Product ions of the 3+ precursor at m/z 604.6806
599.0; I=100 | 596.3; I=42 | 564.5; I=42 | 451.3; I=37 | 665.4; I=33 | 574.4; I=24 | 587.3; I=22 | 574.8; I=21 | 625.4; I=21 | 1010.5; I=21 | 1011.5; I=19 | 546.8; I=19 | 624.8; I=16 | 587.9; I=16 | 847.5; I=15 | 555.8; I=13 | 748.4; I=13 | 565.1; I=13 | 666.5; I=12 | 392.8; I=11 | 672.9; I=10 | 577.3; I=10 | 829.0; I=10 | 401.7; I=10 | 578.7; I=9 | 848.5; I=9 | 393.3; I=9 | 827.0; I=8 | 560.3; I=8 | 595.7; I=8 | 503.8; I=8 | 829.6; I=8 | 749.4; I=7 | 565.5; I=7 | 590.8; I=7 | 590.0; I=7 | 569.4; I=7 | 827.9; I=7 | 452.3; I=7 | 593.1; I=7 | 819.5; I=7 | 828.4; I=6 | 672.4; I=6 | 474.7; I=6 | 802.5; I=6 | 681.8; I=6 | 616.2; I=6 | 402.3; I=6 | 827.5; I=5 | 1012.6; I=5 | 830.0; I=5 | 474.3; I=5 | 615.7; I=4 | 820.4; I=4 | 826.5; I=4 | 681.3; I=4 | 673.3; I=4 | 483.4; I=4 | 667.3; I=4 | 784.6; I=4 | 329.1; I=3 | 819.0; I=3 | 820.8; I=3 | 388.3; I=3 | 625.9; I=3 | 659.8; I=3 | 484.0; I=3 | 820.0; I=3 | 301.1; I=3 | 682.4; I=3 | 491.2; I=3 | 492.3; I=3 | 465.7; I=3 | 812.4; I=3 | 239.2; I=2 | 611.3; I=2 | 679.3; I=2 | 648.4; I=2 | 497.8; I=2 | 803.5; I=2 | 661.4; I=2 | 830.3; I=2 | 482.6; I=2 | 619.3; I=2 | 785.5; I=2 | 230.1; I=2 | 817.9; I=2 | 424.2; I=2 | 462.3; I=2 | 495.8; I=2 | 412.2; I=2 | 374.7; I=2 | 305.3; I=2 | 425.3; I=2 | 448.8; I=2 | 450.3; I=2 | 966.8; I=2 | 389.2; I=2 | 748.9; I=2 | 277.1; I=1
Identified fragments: 401.7: y4(2+), 451.3: y1, 452.3: y1 M+1, 483.4: y5(2+), 491.2: b1, 564.5: y2, 574.4: b7(2+), 599.0: prec-H2O(3+), 619.3: b3, 624.8: b8(2+), 648.4: y3-NH3, 661.4: y9(2+), 665.4: y3, 666.5: y3 M+1, 681.3: b9(2+), 748.4: b4, 802.5: y4, 803.5: y4 M+1, 847.5: b5, 848.5: b5 M+1, 1010.5: b6
Assignment: (tmtpro)-WGAEVYHTLK(tmtpro) (99%)
PTMs: a TMTpro tag on the N-terminus and a TMTpro tag on K10
Molecular formula: C73[13C]14H132N16[15N]4O21
Monoisotopic mass: 1811.0227 Da
Precursor error: -1.5 ppm
Intensity explained: 42%
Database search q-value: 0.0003

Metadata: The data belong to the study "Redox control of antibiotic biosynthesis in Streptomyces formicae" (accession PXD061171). Taxonomy: Streptomyces formicae. Sample details: material: whole-cell biomass; medium: SFM agar; time: 5 days growth. The proteins had been digested by trypsin. These are CID spectra acquired on Orbitrap Eclipse. The fragment scans are low resolution (about ±0.5 m/z).